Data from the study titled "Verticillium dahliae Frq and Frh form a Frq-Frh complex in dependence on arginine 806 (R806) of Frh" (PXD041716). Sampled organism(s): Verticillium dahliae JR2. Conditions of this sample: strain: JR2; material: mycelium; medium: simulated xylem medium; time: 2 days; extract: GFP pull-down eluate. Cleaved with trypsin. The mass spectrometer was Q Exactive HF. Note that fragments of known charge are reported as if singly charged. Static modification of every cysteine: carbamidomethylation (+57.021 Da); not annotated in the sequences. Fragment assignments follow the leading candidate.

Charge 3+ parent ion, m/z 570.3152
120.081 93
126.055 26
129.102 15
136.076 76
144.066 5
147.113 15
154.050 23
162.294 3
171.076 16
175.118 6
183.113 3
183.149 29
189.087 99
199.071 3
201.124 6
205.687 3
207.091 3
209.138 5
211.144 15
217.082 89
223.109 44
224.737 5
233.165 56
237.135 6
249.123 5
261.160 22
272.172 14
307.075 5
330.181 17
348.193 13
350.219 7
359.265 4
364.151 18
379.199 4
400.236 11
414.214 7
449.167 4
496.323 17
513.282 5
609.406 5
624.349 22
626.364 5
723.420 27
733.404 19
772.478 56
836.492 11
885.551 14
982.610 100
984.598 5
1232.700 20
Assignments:
- 147.11: y1
- 359.27: y3
- 496.32: y4
- 609.41: y5
- 772.48: y6
- 885.55: y7
- 982.61: y8
- 1232.70: y10
- 217.08: b2
- 364.15: b3
- 129.10: y1-H2O
- 199.07: b2-H2O
- 189.09: a2
- 183.11: int IS-H2O
- 183.15: int PI-CO
- 201.12: int IS
- 209.14: int HV-CO
- 211.14: int PI
- 233.17: int FI-CO
- 237.14: int HV
- 261.16: int FI
- 330.18: int FIS-H2O
- 348.19: int FIS
- 350.22: int LHV
- 414.21: int YLH
- 513.28: int YLHV
- 624.35: int PIYLH
- 723.42: int PIYLHV
- 120.08: Imm-F
- 136.08: Imm-Y
Call: SEFISYPIYLHVLK
Match probability: 99%
Modifications: none
Share of listed intensity explained: 80%
Backbone bonds with an ion: 10 of 13